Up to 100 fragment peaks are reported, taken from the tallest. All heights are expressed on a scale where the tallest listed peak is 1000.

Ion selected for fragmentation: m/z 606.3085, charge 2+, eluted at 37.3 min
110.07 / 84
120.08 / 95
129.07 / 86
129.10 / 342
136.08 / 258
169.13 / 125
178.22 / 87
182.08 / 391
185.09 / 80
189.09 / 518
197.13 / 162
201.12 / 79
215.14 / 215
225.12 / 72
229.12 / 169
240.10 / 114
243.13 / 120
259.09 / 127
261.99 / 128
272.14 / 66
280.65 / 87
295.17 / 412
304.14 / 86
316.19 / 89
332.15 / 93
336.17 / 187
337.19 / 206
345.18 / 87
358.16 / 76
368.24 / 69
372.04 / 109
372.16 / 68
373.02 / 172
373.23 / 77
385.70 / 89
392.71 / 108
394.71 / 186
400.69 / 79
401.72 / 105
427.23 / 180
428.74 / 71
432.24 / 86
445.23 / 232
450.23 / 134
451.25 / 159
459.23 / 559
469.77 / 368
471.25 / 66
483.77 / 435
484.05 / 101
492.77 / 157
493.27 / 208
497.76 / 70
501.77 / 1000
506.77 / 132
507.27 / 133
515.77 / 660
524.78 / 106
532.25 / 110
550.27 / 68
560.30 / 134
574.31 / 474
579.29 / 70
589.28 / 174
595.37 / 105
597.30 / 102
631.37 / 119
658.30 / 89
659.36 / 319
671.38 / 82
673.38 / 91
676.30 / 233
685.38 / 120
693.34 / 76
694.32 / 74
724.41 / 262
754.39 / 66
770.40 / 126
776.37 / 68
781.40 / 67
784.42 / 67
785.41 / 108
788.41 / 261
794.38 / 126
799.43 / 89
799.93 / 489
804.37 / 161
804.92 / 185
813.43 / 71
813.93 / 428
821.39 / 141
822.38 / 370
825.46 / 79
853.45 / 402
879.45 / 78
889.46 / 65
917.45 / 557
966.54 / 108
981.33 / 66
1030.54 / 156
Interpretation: RM[Oxidation]KQVEELY (prob. 99%)
PTMs: oxidation on M2; Theoretical neutral mass: 1210.6016 Da; Intensity explained: 38%; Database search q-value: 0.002; From protein: Spectrin alpha chain, non-erythrocytic 1 (SPTAN1, Q13813); Position in protein: 1065-1073; Taxon: Homo sapiens; Precursor neutral mass: 1210.602 Da; Order not fixed by the main ion series: R1-M2
Annotated peaks: 515.77 b8++ | 459.23 b7++ | 917.45 b7 | 574.31 precursor-CH4SO++ | 295.17 y2 | 853.45 b7-CH4SO | 182.08 y1 | 659.36 b5 | 724.41 b6-CH4SO | 788.41 b6 | 136.08 imm. Y | 394.71 b6++ | 1030.54 b8 | 450.23 b7-H2O++ | 560.30 b4 | 507.27 b8-H2O++ isotope | 506.77 b8-H2O++ | 770.40 b6-H2O | 631.37 a5 | 966.54 b8-CH4SO | 595.37 b5-CH4SO | 597.30 precursor-H2O++ | 385.70 b6-H2O++ | 280.65 b4++ | 304.14 b2 | 432.24 b3 | 358.16 internal VEE | 368.24 b3-CH4SO | 272.14 b4-NH3++ | 471.25 internal VEEL | 889.46 a7

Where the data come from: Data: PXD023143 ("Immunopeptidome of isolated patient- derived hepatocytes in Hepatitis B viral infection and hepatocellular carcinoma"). Sample: Homo sapiens. HLA-I immunoprecipitation from isolated hepatocytes; peptides eluted with 0.15% TFA, 10 kDa filtered, C18/HLB desalted; nanoLC (50 cm C18, 2 h gradient) on Orbitrap Fusion Lumos, positive mode, DDA with HCD fragmentation. Conditions of this sample: extract: HLA-I bound peptides (immunoprecipitation). Take into account that no protease digestion was applied to these peptides. Data were collected with HCD fragmentation on Orbitrap Fusion Lumos.